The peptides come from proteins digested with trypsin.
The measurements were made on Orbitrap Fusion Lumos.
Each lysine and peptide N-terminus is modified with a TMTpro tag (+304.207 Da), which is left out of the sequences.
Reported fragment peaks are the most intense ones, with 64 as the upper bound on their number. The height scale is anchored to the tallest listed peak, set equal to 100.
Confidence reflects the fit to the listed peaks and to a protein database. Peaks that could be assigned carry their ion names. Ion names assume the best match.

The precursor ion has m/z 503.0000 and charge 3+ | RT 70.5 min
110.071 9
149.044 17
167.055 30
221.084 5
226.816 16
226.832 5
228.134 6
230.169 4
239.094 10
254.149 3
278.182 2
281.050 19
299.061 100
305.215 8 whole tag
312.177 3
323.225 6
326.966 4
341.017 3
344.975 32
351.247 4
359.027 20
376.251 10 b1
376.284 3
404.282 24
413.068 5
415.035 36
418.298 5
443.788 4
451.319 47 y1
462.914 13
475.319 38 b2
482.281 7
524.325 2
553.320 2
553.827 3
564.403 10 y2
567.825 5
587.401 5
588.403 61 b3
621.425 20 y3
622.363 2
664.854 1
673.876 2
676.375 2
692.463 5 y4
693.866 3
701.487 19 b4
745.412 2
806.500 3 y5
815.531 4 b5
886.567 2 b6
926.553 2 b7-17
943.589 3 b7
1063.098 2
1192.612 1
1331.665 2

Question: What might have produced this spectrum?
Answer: AVILNAGIK
How sure: near certain, 99%

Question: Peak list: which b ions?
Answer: b1, b2, b3, b4, b5, b6 and b7.

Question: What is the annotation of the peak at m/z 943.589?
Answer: The peak at m/z 943.589 belongs to b7, i.e. the first 7 residues (AVILNAG), charge 1+.